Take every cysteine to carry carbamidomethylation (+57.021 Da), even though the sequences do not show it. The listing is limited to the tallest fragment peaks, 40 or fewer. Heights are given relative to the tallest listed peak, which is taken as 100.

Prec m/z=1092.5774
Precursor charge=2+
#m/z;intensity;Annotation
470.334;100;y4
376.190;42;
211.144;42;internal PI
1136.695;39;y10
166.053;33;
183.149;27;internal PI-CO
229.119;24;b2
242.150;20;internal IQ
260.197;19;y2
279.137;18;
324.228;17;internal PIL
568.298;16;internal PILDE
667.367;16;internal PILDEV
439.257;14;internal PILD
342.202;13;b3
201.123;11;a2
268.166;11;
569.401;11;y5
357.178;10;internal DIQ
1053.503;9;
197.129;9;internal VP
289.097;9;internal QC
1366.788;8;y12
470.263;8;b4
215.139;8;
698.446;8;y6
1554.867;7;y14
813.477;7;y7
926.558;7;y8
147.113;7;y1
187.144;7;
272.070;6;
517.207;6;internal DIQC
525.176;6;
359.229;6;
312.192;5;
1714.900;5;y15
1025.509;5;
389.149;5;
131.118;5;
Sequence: IDIQCSTTEPILDEVPLIK - confident, 99%
Bonds covered: 13 of 18
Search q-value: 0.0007
Precursor neutral mass: 2183.140 Da
Order not fixed by the main ion series: I1-D2, S6-T7, T8-E9, P10-I11, P16-L17

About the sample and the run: The study covers Spodoptera frugiperda and Trichoplusia ni. Recorded for this sample: strain: Sf21; material: cells; extract: tryptic peptides, high pH reversed-phase prefractionated; method: MaxQuant Andromeda peak list, HCD FTMS. Protein cleavage by trypsin. Charge deconvolution was applied to those fragments whose charge was readable.